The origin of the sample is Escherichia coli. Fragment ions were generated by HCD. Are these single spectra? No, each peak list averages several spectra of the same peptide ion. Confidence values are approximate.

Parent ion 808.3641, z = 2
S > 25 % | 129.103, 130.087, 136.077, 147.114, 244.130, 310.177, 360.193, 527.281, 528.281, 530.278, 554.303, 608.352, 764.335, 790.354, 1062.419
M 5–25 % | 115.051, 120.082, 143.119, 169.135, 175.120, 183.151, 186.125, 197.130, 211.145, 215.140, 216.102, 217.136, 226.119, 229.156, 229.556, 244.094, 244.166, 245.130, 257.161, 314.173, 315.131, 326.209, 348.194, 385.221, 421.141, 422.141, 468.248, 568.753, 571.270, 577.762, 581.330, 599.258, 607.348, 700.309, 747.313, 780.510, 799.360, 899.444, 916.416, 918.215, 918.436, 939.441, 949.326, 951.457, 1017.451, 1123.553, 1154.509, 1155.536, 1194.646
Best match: GGEAFHTGC[Carbamidomethyl]I[Dioxidation]PFYK (0.99)
Mods: carbamidomethylation on C9 and dioxidation on I10
Molecular formula: C73H102N18O22S
Monoisotopic mass: 1614.7137 Da
Share of listed intensity explained: 36%
Taxon: Escherichia coli
Order not fixed by the main ion series: G8-I10, P11-F12
Fragment ions: y4 = 554.30; y2 = 310.18; immonium Y = 136.08; y1-H2O = 129.10; b10 = 1062.42; y1 = 147.11; y1-NH3 = 130.09; y7 = 916.42; y9 = 1154.51; immonium F = 120.08; y8 = 1017.45; p-H2O^2 = 799.36; b3 = 244.09; a3 = 216.10; b4 = 315.13; a6 = 571.27; y9^2 = 577.76; b6 = 599.26; b7 = 700.31; b2 = 115.05; y9-H2O^2 = 568.75